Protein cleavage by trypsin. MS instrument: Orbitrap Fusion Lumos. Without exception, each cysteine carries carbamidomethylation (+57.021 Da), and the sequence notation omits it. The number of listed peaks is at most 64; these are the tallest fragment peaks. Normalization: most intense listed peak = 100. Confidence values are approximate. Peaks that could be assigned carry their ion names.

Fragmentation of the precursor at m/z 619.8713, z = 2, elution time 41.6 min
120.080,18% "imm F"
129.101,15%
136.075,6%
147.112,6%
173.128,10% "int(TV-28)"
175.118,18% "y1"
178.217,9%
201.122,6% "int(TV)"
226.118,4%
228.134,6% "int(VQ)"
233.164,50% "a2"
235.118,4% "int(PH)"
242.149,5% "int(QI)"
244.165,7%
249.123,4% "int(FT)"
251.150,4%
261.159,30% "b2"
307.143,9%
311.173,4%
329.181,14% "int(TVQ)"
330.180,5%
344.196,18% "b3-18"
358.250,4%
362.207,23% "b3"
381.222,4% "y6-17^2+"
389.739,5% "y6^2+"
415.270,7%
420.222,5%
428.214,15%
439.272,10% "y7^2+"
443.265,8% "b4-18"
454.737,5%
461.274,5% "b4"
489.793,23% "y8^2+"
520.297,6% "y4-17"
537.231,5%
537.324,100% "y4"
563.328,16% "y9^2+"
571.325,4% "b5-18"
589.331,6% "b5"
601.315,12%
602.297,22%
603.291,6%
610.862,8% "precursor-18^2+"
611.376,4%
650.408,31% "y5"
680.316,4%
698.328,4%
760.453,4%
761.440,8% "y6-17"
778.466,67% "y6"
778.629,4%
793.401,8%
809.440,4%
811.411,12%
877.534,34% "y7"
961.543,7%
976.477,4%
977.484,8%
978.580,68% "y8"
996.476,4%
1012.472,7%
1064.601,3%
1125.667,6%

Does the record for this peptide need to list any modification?
Modifications to report: none.

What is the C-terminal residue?
It is arginine (R).

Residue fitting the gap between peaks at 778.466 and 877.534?
A gap of 99.068 fits valine (V), residue mass 99.068.

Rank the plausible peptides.
1) LFTVQIPHKR (high, 99%)